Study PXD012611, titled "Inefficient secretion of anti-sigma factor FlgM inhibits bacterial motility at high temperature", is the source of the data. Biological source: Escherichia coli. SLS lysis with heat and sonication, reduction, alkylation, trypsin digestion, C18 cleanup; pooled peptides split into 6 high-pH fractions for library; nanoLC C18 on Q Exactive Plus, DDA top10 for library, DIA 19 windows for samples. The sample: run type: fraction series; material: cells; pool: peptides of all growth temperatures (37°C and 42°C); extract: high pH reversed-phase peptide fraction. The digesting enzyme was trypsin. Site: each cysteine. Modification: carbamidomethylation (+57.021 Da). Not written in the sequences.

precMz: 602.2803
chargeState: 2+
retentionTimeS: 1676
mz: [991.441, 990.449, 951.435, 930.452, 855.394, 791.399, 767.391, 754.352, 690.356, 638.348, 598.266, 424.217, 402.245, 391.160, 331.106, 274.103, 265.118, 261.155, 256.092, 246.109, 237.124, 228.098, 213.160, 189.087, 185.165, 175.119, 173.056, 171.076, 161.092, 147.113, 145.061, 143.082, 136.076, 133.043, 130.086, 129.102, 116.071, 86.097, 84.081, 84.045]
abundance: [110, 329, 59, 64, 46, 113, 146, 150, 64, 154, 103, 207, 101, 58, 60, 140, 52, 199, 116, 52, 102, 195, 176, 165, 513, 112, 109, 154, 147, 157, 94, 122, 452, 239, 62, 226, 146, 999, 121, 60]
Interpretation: DGTYETIYNK (99%)
Modifications: none
Formula: C53H78N12O20
Calculated mass: 1202.5455 Da
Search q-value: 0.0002
From protein: Putative ABC transporter arginine-binding protein 2 (artI, P30859)
Protein positions: 230-239
Organism: Escherichia coli
Measured neutral mass: 1202.546 Da
Peak labels: 86.097 Imm-L/I, 136.076 Imm-Y, 129.102 y1-H2O, 424.217 y3, 261.155 y2, 147.113 y1, 638.348 y5, 767.391 y6, 274.103 b3, 84.081 Imm-K-NH3, 256.092 b3-H2O, 173.056 b2, 237.124 internal-TY-CO, 145.061 a2, 930.452 y7, 130.086 y1-NH3, 84.045 Imm-E-H2O, 265.118 internal-TY, 246.109 a3